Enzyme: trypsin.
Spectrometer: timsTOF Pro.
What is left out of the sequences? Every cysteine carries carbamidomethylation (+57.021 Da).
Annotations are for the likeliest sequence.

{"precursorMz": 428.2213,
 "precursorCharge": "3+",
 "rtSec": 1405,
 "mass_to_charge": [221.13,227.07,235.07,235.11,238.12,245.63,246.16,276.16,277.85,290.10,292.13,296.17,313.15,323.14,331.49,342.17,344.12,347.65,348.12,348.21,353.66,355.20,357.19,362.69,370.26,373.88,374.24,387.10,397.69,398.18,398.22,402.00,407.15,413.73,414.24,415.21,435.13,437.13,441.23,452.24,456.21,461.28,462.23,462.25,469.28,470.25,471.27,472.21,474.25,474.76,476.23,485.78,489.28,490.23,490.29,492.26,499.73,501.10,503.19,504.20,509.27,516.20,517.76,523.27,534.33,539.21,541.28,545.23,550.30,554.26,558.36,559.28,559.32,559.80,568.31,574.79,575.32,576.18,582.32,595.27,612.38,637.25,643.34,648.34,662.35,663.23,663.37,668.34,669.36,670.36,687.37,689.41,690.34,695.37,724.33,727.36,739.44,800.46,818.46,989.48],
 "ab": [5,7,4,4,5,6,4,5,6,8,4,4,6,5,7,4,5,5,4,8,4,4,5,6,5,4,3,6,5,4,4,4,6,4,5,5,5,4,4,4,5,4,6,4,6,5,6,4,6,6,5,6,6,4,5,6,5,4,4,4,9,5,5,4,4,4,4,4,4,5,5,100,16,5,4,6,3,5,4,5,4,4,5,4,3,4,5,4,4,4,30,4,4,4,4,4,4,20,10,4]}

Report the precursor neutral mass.
Evaluating 3 × (m/z − 1.00728) gives 1281.642 Da.

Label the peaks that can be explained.
221.13 a2; 276.16 y2; 362.69 b6++; 462.23 y4; 474.25 y8++; 517.76 y9++; 541.28 y5-H2O; 559.28 y5; 669.36 y6-H2O; 670.36 y6-NH3; 687.37 y6; 800.46 y7; 989.48 b9-H2O

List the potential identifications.
TFSM(ox)IKPDATR
Assignment confidence: 99%
Other candidates: none

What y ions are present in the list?
y2, y4, y5, y6, y7, y8 and y9.